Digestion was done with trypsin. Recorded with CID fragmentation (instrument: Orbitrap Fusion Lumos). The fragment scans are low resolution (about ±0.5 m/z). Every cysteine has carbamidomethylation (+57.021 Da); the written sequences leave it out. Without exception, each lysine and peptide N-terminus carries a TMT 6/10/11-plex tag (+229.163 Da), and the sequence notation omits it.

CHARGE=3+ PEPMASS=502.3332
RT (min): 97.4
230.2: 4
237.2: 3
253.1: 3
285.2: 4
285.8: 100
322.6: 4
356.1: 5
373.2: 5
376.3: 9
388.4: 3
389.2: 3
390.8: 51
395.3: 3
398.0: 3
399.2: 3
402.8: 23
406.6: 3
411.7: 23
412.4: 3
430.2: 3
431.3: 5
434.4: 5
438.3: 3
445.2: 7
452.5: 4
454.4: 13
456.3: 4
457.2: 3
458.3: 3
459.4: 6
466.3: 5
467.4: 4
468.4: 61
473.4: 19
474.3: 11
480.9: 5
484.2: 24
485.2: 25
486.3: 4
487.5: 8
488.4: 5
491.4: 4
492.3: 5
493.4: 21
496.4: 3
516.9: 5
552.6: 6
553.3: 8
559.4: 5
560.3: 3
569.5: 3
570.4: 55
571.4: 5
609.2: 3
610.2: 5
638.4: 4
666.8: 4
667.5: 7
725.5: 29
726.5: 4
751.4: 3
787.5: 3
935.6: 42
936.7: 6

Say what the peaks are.
376.3 [y1], 473.4 [y2], 570.4 [y3], 285.8 [y3++], 390.8 [y5++], 434.4 [y6++], 484.2 [y7++], 638.4 [b4], 725.5 [b5], 411.7 [b6++], 935.6 [b7], 468.4 [b7++], 553.3 [y3-NH3], 402.8 [b6-H2O++], 571.4 [y3 13C], 726.5 [b5 13C], 936.7 [b7 13C]

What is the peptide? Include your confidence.
1. LVPVSPLPPK (confidence 99%)

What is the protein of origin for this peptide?
Adenylyltransferase and sulfurtransferase MOCS3 (MOCS3, O95396), residues 43 to 52.

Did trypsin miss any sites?
No missed sites.

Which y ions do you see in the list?
y1, y2, y3, y5, y6 and y7.

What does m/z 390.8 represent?
m/z 390.8 = y5++; the last 5 residues (PLPPK), charge 2+.